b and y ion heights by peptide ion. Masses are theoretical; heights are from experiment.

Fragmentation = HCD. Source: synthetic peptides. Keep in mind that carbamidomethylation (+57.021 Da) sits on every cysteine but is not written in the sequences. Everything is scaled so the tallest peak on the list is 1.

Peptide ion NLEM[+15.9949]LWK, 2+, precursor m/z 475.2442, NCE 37
147.1128 (0.48) = y1
228.1343 (0.19) = b2
333.1921 (1.00) = y2
357.1768 (0.07) = b3
446.2762 (0.28) = y3
593.3116 (0.26) = y4
722.3542 (0.40) = y5
835.4382 (0.04) = y6

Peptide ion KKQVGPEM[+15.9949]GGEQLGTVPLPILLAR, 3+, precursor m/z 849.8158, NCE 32
129.1022 (0.05) = b2²⁺
175.1190 (0.06) = y1
246.1561 (0.02) = y2
257.1972 (0.02) = b2
341.7342 (0.08) = y6²⁺
359.2401 (0.02) = y3
384.2242 (0.02) = b7²⁺
385.2558 (0.02) = b3
446.8026 (0.03) = y8²⁺
472.3242 (0.03) = y4
484.3242 (0.05) = b4
496.3368 (0.02) = y9²⁺
541.3456 (0.03) = b5
579.2846 (0.04) = b11²⁺
643.3139 (0.11) = b12²⁺
682.4610 (0.24) = y6
699.8559 (0.08) = b13²⁺
728.3666 (0.05) = b14²⁺
767.4410 (0.02) = b7
778.8905 (0.08) = b15²⁺
795.5451 (0.03) = y7
828.4247 (0.08) = b16²⁺
892.5978 (1.00) = y8
914.4764 (0.01) = b8
991.6663 (0.07) = y9
1092.7140 (0.06) = y10
1149.7354 (0.18) = y11
1157.5619 (0.02) = b11
1262.8195 (0.04) = y12

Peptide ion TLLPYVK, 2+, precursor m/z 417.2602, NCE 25
147.1128 (0.04) = y1
215.1390 (0.60) = b2
246.1812 (0.07) = y2
253.6523 (0.02) = y4²⁺
310.1943 (0.05) = y5²⁺
328.2231 (0.05) = b3
409.2445 (0.06) = y3
506.2973 (0.66) = y4
619.3813 (1.00) = y5
732.4655 (0.08) = y6

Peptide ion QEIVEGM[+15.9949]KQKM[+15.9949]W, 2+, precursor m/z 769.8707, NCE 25
258.1085 (0.67) = b2
352.1326 (0.83) = y2
371.1925 (0.67) = b3
470.2609 (0.33) = b4
480.2275 (0.17) = y3
584.7781 (0.33) = y9²⁺
594.3081 (0.33) = b10²⁺
641.3201 (0.67) = y10²⁺
667.8258 (1.00) = b11²⁺
736.3810 (0.17) = y5
940.4379 (0.67) = y7
1069.4805 (0.67) = y8
1168.5490 (0.67) = y9
1187.6089 (0.50) = b10
1281.6329 (0.33) = y10

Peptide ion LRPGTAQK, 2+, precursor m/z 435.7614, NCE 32
147.1128 (0.43) = y1
270.1924 (0.30) = b2
379.2194 (1.00) = y7²⁺
525.3143 (0.41) = b5
596.3515 (0.54) = b6
601.3304 (0.27) = y6
724.4100 (0.49) = b7
757.4315 (0.27) = y7

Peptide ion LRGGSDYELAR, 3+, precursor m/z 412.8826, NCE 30
175.1190 (0.24) = y1
180.1237 (0.02) = y3²⁺
246.1561 (0.25) = y2
270.1924 (0.04) = b2
293.6508 (0.02) = b6²⁺
359.2401 (0.63) = y3
384.2354 (0.02) = b4
471.2674 (0.12) = b5
488.2827 (0.49) = y4
586.2944 (1.00) = b6
651.3461 (0.08) = y5
749.3577 (0.18) = b7
878.4003 (0.09) = b8

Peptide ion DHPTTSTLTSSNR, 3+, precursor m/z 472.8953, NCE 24
175.1190 (0.02) = y1
232.1166 (0.03) = y4²⁺
253.0931 (0.22) = b2
282.6404 (0.15) = y5²⁺
289.1619 (0.03) = y2
339.1825 (0.05) = y6²⁺
370.6641 (0.02) = b7²⁺
376.1939 (0.30) = y3
427.2061 (0.05) = b8²⁺
451.1936 (0.01) = b4
463.2259 (0.69) = y4
477.7300 (0.14) = b9²⁺
552.2413 (0.05) = b5
564.2736 (1.00) = y5
582.7964 (0.02) = y11²⁺
639.2733 (0.06) = b6
677.3577 (0.12) = y6
740.3210 (0.34) = b7
778.4053 (0.01) = y7
853.4050 (0.14) = b8

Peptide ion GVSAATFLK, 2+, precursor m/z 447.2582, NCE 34
147.1128 (0.48) = y1
157.0972 (0.38) = b2
244.1292 (0.12) = b3
260.1969 (0.30) = y2
407.2653 (0.23) = y3
508.3130 (0.21) = y4
579.3501 (0.41) = y5
650.3872 (0.27) = y6
737.4192 (1.00) = y7
747.4036 (0.05) = b8

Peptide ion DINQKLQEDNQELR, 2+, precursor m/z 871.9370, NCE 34
175.1190 (0.35) = y1
229.1183 (0.39) = b2
288.2030 (0.40) = y2
343.1612 (0.44) = b3
417.2456 (0.13) = y3
471.2198 (0.21) = b4
545.3042 (0.11) = y4
599.3148 (0.06) = b5
636.8307 (0.27) = y10²⁺
659.3471 (0.62) = y5
700.8600 (0.08) = y11²⁺
712.3988 (0.27) = b6
728.3392 (0.02) = b12²⁺
757.8815 (0.17) = y12²⁺
774.3741 (0.36) = y6
814.4235 (0.06) = y13²⁺
840.4574 (0.05) = b7
903.4166 (0.49) = y7
969.5000 (0.02) = b8
1031.4752 (0.88) = y8
1084.5270 (0.02) = b9
1144.5593 (1.00) = y9
1272.6543 (0.29) = y10
1400.7129 (0.04) = y11
1514.7557 (0.01) = y12

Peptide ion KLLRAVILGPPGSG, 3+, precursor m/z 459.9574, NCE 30
163.0713 (0.36) = y2
220.0928 (0.03) = y3
317.1456 (0.16) = y4
341.2421 (0.06) = b6²⁺
397.7842 (0.09) = b7²⁺
414.1983 (0.05) = y5
471.2198 (0.01) = y6
482.8369 (1.00) = b9²⁺
531.3633 (0.30) = b10²⁺
579.8897 (0.05) = b11²⁺
608.4005 (0.24) = b12²⁺
651.9164 (0.01) = b13²⁺
681.4770 (0.03) = b6
794.5611 (0.04) = b7
907.6451 (0.05) = b8
964.6666 (0.14) = b9